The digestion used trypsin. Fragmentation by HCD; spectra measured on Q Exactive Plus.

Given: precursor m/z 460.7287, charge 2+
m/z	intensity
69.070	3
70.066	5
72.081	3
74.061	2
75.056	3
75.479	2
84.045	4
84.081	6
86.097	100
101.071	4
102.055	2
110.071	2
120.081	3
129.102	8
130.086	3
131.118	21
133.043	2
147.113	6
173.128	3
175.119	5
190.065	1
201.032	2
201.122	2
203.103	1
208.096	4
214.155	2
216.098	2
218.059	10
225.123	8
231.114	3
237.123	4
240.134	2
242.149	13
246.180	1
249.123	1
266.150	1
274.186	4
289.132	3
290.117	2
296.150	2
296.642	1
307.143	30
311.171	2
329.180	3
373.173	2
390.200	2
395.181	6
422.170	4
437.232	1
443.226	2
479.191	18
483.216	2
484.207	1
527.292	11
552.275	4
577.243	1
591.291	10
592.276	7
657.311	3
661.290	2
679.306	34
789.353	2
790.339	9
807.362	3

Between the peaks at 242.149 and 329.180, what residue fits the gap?
It works out to 87.031, which fits serine (S) (residue mass 87.032).

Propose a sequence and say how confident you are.
IQSLGDC[+57.0215]K (prob. 0.99)

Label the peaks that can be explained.
84.05 (immonium Q-NH3), 84.08 (immonium K-NH3), 86.10 (immonium L/I), 101.07 (immonium Q), 129.10 (y1-H2O), 130.09 (y1-NH3), 133.04 (immonium C(cam)), 147.11 (y1), 173.13 (internal SL-CO), 201.12 (internal SL), 214.16 (a2), 216.10 (internal QS), 225.12 (b2-NH3), 242.15 (b2), 289.13 (y2-H2O), 290.12 (y2-NH3), 296.64 (y5 2+), 307.14 (y2), 311.17 (b3-H2O), 329.18 (b3), 373.17 (internal SLGD), 395.18 (y7-H2O 2+), 422.17 (y3), 479.19 (y4), 592.28 (y5), 661.29 (y6-H2O), 679.31 (y6), 789.35 (y7-H2O), 790.34 (y7-NH3), 807.36 (y7)

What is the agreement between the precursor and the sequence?
The error is -0.5 ppm relative to the theoretical m/z of 460.7289.